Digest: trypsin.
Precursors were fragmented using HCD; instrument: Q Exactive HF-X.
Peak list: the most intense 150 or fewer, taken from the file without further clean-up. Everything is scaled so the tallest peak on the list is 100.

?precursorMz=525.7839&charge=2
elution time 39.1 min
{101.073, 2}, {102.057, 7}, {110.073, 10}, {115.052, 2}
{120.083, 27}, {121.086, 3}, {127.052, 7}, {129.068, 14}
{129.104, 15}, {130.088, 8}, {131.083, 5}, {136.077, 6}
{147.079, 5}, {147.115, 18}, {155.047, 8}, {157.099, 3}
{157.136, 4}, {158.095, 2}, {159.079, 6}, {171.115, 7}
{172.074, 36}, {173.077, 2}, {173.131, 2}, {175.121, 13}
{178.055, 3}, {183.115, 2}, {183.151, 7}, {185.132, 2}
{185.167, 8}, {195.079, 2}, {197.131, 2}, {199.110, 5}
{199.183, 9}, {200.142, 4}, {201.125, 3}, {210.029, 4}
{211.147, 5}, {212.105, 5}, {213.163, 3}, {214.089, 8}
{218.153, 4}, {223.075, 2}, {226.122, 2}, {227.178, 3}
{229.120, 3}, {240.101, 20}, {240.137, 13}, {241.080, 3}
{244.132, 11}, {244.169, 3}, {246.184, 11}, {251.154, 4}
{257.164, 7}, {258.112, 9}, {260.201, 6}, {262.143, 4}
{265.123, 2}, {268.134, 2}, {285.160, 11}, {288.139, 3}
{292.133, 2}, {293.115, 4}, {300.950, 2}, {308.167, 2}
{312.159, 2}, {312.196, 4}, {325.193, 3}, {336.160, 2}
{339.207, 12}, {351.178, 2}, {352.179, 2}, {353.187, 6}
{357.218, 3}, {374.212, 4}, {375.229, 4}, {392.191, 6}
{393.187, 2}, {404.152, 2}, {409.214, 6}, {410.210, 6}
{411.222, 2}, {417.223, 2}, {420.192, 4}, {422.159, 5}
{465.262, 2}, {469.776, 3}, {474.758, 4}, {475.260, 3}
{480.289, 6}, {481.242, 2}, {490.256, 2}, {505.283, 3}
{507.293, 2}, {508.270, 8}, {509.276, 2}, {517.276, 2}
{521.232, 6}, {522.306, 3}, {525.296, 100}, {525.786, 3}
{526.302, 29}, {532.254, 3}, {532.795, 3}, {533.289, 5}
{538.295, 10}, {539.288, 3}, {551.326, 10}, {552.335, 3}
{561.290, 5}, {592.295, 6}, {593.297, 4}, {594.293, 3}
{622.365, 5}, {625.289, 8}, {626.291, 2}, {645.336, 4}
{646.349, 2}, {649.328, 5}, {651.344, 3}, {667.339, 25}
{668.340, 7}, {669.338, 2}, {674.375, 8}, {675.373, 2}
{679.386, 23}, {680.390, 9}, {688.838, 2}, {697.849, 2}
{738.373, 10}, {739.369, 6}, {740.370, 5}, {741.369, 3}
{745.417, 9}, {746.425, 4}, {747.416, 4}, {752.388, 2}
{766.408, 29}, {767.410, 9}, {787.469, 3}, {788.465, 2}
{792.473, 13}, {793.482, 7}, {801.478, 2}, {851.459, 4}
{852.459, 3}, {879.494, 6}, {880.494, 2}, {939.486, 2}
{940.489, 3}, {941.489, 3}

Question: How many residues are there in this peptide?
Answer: A total of 9 residues.

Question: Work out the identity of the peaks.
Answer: 147.12 -> y1+ +K, 246.18 -> y2+ +V, 375.23 -> y3+ +E, 538.30 -> y4+ +Y, 667.34 -> y5+ +E, 766.41 -> y6+ +V, 879.49 -> y7+ +I, 172.07 -> b2+ +GN, 285.16 -> b3+ +I, 129.10 -> y1-H2O+, 130.09 -> y1-NH3+, 357.22 -> y3-H2O+, 649.33 -> y5-H2O+, 155.05 -> b2-NH3+, 268.13 -> b3-NH3+, 257.16 -> a3+, 517.28 -> p-NH3++, 525.79 -> p++, 404.15 -> EYE-H2O internal, 422.16 -> EYE internal, 521.23 -> VEYE internal, 102.06 -> Imm-E, 136.08 -> Imm-Y, 173.08 -> b2+ isotope, 668.34 -> y5+ isotope, 669.34 -> y5+ 2nd isotope, 767.41 -> y6+ isotope, 880.49 -> y7+ isotope

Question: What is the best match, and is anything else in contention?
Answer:
* GNIVEYEVK (99%)
Further peaks fit a co-eluting peptide: EQLGAAGYIK (2+), giving 258.11 -> b2+, 260.20 -> y2+, 480.29 -> y4+, 551.33 -> y5+, 622.37 -> y6+, 679.39 -> y7+, 792.47 -> y8+